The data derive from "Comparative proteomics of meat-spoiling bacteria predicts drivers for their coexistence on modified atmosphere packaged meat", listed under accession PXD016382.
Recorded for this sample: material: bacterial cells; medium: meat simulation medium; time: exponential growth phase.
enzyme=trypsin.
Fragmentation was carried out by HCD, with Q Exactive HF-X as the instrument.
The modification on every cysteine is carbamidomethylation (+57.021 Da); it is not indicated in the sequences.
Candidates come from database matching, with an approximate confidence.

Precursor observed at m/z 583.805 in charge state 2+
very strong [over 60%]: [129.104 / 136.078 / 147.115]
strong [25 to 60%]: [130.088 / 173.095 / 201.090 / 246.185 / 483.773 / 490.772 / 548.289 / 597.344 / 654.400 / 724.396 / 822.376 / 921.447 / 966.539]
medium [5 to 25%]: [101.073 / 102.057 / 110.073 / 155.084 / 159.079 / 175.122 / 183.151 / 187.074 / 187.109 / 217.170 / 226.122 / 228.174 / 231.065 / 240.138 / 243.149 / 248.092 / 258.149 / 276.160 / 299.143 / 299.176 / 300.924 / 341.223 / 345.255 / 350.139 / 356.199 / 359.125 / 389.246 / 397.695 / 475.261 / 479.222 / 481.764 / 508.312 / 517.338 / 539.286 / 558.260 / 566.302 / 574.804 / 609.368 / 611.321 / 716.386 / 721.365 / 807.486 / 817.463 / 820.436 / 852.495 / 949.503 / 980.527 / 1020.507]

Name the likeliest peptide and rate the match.
1. ADYYHKLEK (secure)

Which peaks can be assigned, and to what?
* 102.06 = imm. E
* 110.07 = imm. H
* 129.10 = y(1)-H2O
* 130.09 = y(1)-NH3
* 136.08 = imm. Y
* 147.12 = y(1)
* 159.08 = a(2)
* 187.07 = b(2)
* 258.15 = y(2)-H2O
* 276.16 = y(2)
* 350.14 = b(3)
* 389.25 = y(3)
* 481.76 = y(7)-H2O++
* 490.77 = y(7)++
* 517.34 = y(4)
* 539.29 = y(8)-H2O++
* 548.29 = y(8)++
* 574.80 = p-H2O++
* 654.40 = y(5)
* 817.46 = y(6)
* 980.53 = y(7)
* 1020.51 = b(8)

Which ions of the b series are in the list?
b2, b3 and b8.

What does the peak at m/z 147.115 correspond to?
That's y(1) at m/z 147.115, in other words the last residue (K), charge 1+.

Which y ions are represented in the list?
y1, y2, y3, y4, y5, y6, y7 and y8.

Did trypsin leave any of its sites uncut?
The number of missed sites is 1: after K6.